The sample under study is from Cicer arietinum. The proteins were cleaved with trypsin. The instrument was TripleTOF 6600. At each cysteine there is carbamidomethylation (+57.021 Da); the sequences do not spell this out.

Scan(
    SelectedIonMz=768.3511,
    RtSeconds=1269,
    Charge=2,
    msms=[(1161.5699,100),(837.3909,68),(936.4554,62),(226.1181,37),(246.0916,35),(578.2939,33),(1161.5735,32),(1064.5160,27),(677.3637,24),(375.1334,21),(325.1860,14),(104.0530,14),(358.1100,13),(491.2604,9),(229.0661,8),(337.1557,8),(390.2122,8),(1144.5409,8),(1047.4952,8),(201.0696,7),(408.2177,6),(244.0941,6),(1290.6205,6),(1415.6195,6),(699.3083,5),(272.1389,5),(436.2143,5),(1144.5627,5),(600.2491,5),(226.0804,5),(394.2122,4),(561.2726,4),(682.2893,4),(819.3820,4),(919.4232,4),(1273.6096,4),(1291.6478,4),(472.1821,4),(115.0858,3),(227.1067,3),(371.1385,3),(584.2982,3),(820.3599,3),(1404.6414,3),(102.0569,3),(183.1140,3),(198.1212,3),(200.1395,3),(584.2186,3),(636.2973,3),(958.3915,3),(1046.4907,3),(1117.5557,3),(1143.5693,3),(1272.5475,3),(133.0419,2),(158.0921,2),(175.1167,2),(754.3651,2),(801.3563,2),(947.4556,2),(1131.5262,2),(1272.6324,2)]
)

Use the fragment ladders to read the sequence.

The 2+ precursor ion, m/z 768.3511, has neutral mass 1534.688 Da.

The y-ion series, read from the C-terminus, with a start of 19.018 (water plus a proton):
y1 175.1167: +156.0989 = R
y3 390.2122: +215.0955 = a gap that could be N + T, or Q + S
y4 491.2604: +101.0482 = T
y5 578.2939: +87.0335 = S
y6 677.3637: +99.0698 = V
y7 837.3909: +160.0272 = C(+57.02)
y8 936.4554: +99.0645 = V
y9 1064.5160: +128.0606 = Q
y10 1161.5699: +97.0539 = P
y11 1290.6205: +129.0506 = E
Final y -> MH+: 245.07 = a gap that could be M + N

b series read N-terminus first; origin at a proton (1.007):
b2 246.0916: +245.0843 = a gap that could be M + N
b3 375.1334: +129.0418 = E
b4 472.1821: +97.0487 = P
b5 600.2491: +128.0670 = Q
b6 699.3083: +99.0592 = V

Putting the steps together: {245.0843}EPQVCVST{215.0955}R. This is not a full sequence.

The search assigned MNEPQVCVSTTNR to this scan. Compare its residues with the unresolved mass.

The gap of 245.0843 is MN, calculated 245.083.
The gap of 215.0955 is TN, calculated 215.091.
The whole peptide comes to 1534.687 Da, against 1534.688 measured.

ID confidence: 0.99
Peak annotations:
1161.5699  y10
837.3909  y7
936.4554  y8
226.1181  internal PQ
246.0916  b2
578.2939  y5
1064.5160  y9
677.3637  y6
375.1334  b3
325.1860  internal PQV
104.0530  immonium M
358.1100  b3-NH3
491.2604  y4
229.0661  b2-NH3
390.2122  y3
1144.5409  y10-NH3
1047.4952  y9-NH3
244.0941  internal NE
1290.6205  y11
699.3083  b6
272.1389  y2-NH3
600.2491  b5
561.2726  y5-NH3
682.2893  b6-NH3
819.3820  y7-H2O
919.4232  y8-NH3
472.1821  b4
820.3599  y7-NH3
1404.6414  y12
1046.4907  y9-H2O
1143.5693  y10-H2O
133.0419  immonium C(cam)
158.0921  y1-NH3
175.1167  y1